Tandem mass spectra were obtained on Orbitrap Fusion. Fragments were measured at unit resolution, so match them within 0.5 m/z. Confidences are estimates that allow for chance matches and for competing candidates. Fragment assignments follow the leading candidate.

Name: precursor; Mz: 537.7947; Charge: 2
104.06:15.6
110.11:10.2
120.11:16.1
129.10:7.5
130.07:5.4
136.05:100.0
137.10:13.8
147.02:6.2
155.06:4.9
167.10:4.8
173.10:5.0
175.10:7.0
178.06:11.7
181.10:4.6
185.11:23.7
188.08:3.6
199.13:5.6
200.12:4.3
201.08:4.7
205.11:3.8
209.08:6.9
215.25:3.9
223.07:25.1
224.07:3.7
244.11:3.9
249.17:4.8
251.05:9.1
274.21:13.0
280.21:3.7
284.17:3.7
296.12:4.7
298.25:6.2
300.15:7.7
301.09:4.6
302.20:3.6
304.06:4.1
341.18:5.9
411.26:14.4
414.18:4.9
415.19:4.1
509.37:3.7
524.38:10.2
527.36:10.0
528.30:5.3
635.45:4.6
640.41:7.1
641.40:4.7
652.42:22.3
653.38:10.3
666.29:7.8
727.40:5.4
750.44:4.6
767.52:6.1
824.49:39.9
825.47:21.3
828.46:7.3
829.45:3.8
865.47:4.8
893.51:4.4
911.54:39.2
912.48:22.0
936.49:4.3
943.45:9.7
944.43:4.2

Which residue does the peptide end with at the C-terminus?
Arginine [R].

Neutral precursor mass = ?
The m/z less the proton mass (1.00728), all multiplied by 2, is 1073.575 Da.

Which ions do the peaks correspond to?
185.11 -> y(1) +R(+10.01); 298.25 -> y(2) +I; 411.26 -> y(3) +L; 524.38 -> y(4) +I; 652.42 -> y(5) +Q; 767.52 -> y(6) +D; 824.49 -> y(7) +G; 911.54 -> y(8) +S; 251.05 -> b(2) +YS; 167.10 -> y(1)-18; 635.45 -> y(5)-17; 750.44 -> y(6)-17; 893.51 -> y(8)-18; 223.07 -> a(2); 653.38 -> y(5) 13C; 825.47 -> y(7) 13C; 912.48 -> y(8) 13C

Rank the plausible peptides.
YSGDQILIR(+10.01)
Match confidence: confident

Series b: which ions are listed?
b2.